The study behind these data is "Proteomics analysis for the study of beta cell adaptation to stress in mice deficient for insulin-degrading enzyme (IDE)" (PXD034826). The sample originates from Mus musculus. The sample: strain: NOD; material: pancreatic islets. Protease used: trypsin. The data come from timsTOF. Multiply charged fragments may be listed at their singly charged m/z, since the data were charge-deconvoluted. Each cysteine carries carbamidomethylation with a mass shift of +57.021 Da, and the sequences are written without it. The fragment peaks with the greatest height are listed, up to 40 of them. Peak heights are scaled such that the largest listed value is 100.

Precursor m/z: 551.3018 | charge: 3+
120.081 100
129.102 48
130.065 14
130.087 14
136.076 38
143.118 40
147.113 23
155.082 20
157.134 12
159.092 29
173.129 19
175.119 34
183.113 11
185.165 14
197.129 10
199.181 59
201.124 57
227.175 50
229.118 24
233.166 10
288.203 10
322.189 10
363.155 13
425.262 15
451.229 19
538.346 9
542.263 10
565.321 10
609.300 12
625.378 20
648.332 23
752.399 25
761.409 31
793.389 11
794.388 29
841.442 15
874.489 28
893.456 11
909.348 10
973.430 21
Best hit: KPGVSVASDWSIHLR
Confidence: 0.90
Chemical formula: C74H118N22O21; Precursor mass error: -0.4 ppm; Share of listed intensity explained: 15%; Observed mass: 1650.884 Da; Order not shown by the fragments: K1-D9
Interpreted peaks:
120.081 100 none
129.102 48 none
130.065 14 none
130.087 14 none
136.076 38 none
143.118 40 none
147.113 23 none
155.082 20 none
157.134 12 none
159.092 29 Imm-W
173.129 19 none
175.119 34 y1
183.113 11 b4-NH3^2
185.165 14 none
197.129 10 none
199.181 59 none
201.124 57 none
227.175 50 none
229.118 24 none
233.166 10 none
288.203 10 y2
322.189 10 none
363.155 13 none
425.262 15 y3
451.229 19 none
538.346 9 y4
542.263 10 none
565.321 10 none
609.300 12 none
625.378 20 y5
648.332 23 none
752.399 25 none
761.409 31 none
793.389 11 none
794.388 29 none
841.442 15 b9
874.489 28 none
893.456 11 none
909.348 10 none
973.430 21 none